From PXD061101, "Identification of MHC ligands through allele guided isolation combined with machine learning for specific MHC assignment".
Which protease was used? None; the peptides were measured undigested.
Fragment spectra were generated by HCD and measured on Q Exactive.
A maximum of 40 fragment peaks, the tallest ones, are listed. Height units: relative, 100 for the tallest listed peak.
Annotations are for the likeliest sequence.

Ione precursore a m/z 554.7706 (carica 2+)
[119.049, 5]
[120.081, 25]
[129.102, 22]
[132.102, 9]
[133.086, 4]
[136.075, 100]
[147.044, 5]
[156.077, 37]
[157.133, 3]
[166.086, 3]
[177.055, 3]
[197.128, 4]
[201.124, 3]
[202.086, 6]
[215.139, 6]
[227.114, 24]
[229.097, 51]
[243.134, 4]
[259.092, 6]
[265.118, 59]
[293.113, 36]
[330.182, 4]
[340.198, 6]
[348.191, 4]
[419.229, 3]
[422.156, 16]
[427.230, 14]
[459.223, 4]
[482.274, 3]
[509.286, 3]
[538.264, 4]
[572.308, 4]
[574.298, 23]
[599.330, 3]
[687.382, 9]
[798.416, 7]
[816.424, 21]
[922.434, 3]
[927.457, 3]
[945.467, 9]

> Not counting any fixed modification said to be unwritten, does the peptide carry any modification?
No, nothing to report.

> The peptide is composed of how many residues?
It has 9 residues.

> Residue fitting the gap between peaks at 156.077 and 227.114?
Between the peaks lies a gap of 71.037, matching alanine (A), for which the residue mass is 71.037.

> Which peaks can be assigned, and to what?
y1+ = 156.077, y2+ = 227.114, y3+ = 340.198, y4+ = 427.230, y5+ = 574.298, y6+ = 687.382, y7+ = 816.424, y8+ = 945.467, b2+ = 293.113, b3+ = 422.156, y7-H2O+ = 798.416, y8-H2O+ = 927.457, a2+ = 265.118, int SL = 201.124, int EI-CO = 215.139, int EI = 243.134, int EE = 259.092, int IFS-H2O = 330.182, int IFS = 348.191, int FSLA = 419.229, F immonium = 120.081, Y immonium = 136.075

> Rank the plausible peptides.
YEEIFSLAH
ID confidence: secure, 99%